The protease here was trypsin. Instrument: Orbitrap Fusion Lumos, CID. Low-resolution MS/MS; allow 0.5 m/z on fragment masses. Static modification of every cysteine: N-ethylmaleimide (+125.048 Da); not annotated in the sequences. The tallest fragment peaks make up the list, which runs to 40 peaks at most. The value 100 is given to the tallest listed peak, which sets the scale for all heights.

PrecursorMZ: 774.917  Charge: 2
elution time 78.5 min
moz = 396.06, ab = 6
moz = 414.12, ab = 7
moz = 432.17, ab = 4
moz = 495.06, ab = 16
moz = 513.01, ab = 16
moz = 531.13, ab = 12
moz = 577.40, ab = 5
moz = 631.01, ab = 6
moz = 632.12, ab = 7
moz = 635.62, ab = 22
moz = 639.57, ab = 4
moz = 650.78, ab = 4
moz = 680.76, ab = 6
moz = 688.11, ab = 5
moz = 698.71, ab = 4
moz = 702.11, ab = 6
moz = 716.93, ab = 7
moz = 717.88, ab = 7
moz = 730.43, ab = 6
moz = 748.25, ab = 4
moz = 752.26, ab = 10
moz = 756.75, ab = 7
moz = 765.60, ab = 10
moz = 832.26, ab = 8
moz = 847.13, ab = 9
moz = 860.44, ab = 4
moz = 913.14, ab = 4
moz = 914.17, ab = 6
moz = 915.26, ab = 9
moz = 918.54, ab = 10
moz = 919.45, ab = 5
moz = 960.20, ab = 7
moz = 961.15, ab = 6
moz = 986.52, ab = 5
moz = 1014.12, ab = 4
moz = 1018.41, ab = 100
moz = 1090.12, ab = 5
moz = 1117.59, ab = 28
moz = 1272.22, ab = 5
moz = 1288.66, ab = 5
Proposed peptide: STGSVVPFSEIAINK, 0.90
Molecular formula: C69H113N17O23
Calculated mass: 1547.8195 Da
Observed mass: 1547.819 Da
Order not shown by the fragments: S1-T2, G3-V5, P7-I13, N14-K15
Fragment matches:
  1018.41 y9+
  1117.59 y10+
  513.01 b6-H2O+
  531.13 b6+
  765.60 prec-H2O++
  414.12 b5-H2O+
  680.76 y13++
  1288.66 b13+
  432.17 b5+